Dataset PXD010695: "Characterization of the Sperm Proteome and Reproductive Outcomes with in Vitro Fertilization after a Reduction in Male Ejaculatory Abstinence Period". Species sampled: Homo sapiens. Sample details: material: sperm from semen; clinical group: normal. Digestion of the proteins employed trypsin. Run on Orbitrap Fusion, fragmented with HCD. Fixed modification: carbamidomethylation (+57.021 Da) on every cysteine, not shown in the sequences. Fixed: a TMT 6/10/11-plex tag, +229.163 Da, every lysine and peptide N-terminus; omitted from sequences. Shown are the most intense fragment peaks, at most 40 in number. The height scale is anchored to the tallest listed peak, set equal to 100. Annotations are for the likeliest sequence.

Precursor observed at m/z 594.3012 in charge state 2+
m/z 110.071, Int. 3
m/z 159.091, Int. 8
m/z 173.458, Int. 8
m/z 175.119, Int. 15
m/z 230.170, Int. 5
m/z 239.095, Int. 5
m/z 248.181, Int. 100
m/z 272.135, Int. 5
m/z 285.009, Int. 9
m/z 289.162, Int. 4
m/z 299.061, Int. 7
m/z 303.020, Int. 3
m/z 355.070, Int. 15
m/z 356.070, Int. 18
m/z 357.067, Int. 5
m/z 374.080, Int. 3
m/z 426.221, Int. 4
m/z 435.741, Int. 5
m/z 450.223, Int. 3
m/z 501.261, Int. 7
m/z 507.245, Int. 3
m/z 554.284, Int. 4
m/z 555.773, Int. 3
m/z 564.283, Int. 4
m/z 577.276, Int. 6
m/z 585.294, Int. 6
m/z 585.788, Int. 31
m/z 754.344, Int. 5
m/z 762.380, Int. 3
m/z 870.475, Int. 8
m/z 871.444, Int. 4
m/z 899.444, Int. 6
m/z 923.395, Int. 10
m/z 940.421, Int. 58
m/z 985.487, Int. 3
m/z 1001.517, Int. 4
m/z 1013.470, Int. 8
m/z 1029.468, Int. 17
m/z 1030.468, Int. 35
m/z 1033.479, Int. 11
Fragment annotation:
| m/z | ion |
|---|---|
| 175.119 | y1 +R |
| 289.162 | y2 +N |
| 426.221 | y3 +H |
| 554.284 | y4 +Q |
| 762.380 | b4 |
| 899.444 | b5 +H |
| 450.223 | b5^2 |
| 507.245 | b6^2 +N |
| 272.135 | y2-NH3 |
| 754.344 | y6-H2O |
| 871.444 | a5 |
| 585.294 | p-H2O^2 |
| 585.788 | p-NH3^2 |
| 110.071 | Imm-H |
| 159.091 | Imm-W |
| 230.170 | cleaved tag |
First choice: WMSQHNR
ID confidence: fairly high
Formula: C48[13C]4H79N16[15N]O13S
Error: +0.8 ppm
From protein: Platelet-activating factor acetylhydrolase IB subunit alpha2 (PAFAH1B2, P68402)
Residues: 24-30